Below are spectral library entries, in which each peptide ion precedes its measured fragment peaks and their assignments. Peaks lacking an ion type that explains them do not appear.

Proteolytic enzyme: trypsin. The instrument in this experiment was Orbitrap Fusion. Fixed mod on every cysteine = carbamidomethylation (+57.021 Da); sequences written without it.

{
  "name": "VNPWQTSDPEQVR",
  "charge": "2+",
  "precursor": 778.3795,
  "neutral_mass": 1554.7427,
  "data": {"159.091": [9, "imm. W"], "175.119": [6, "y1"], "197.092": [3, "b2-NH3"], "214.118": [11, "b2"], "256.144": [26, "int. PW-CO"], "274.187": [2, "y2"], "284.139": [24, "int. PW"], "294.144": [2, "b3-NH3"], "311.170": [2, "b3"], "315.145": [5, "int. WQ"], "355.159": [2, "int. PEQ"], "398.183": [4, "int. NPW"], "402.245": [5, "y3"], "412.197": [12, "int. PWQ"], "521.250": [2, "y9-H2O++"], "611.311": [3, "y5-NH3"], "628.340": [100, "y5"], "662.818": [2, "y11-H2O++"], "663.311": [2, "y11-NH3++"], "671.821": [4, "y11++"], "715.304": [2, "int. PWQTSD"], "743.366": [6, "y6"], "830.398": [14, "y7"], "913.435": [2, "y8-H2O"], "931.446": [35, "y8"], "1041.493": [8, "y9-H2O"], "1042.480": [14, "y9-NH3"], "1059.505": [29, "y9"], "1245.586": [8, "y10"], "1342.636": [7, "y11"]}
}
Confidence: confident

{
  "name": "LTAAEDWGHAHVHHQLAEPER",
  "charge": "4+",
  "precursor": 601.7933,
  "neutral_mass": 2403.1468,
  "data": {"145.097": [25, "int. TA-CO"], "173.092": [37, "int. TA"], "175.119": [39, "y1"], "187.144": [97, "a2"], "197.128": [48, "b2-H2O"], "215.139": [58, "b2"], "268.165": [28, "b3-H2O"], "401.213": [64, "y3"], "490.251": [66, "y8++"], "558.780": [32, "y9++"], "640.307": [30, "y16+++"], "640.641": [42, "y16+++ iso1"], "676.847": [30, "y11++"], "683.320": [41, "y17+++"], "706.999": [66, "y18+++"], "707.335": [99, "y18+++ iso1"], "712.361": [47, "y12++"], "714.377": [73, "y6"], "730.680": [72, "y19+++"], "764.360": [33, "y20+++"], "780.888": [34, "y13++"], "781.392": [43, "y13++ iso1"], "809.402": [100, "y14++"], "842.434": [78, "y7"], "902.441": [53, "b16++"], "959.958": [37, "y16++"], "979.500": [26, "y8"], "1024.475": [26, "y17++"], "1116.558": [30, "y9"]}
}
Confidence: confident

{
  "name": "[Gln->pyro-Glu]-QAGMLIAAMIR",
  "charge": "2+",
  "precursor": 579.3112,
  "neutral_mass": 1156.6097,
  "data": {"175.119": [13, "y1"], "288.202": [8, "y2"], "371.138": [44, "b4"], "490.281": [20, "y4"], "561.318": [100, "y5"], "674.400": [64, "y6"], "787.487": [33, "y7"]}
}
Confidence: confident

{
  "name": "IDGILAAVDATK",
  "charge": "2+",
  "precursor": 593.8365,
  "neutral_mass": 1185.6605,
  "data": {"129.102": [10, "y1-H2O"], "147.113": [13, "y1"], "185.128": [9, "int. LA"], "201.123": [24, "a2"], "229.118": [43, "b2"], "248.160": [14, "y2"], "256.165": [15, "int. LAA"], "258.144": [12, "a3"], "286.139": [100, "b3"], "319.197": [28, "y3"], "357.176": [17, "int. AAVD"], "371.228": [20, "a4"], "399.223": [12, "b4"], "434.224": [31, "y4"], "533.292": [17, "y5"], "604.329": [38, "y6"], "675.365": [54, "y7"], "788.449": [68, "y8"], "958.554": [33, "y10"], "1073.582": [17, "y11"]}
}
Confidence: confident

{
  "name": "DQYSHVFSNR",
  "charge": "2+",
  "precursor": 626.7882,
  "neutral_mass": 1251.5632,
  "data": {"136.075": [12, "imm. Y"], "175.119": [25, "y1"], "216.098": [8, "a2"], "225.098": [22, "int. SH"], "226.082": [15, "b2-H2O"], "227.066": [22, "b2-NH3"], "237.135": [10, "int. HV"], "244.092": [93, "b2"], "376.194": [32, "y3"], "380.198": [24, "y6++"], "423.713": [18, "y7++"], "523.261": [100, "y4"], "560.764": [13, "y9-NH3++"], "603.248": [11, "a5"], "613.240": [12, "b5-H2O"], "622.330": [85, "y5"], "631.246": [11, "b5"], "759.388": [58, "y6"], "828.408": [9, "y7-H2O"], "846.421": [90, "y7"], "1009.484": [59, "y8"]}
}
Confidence: confident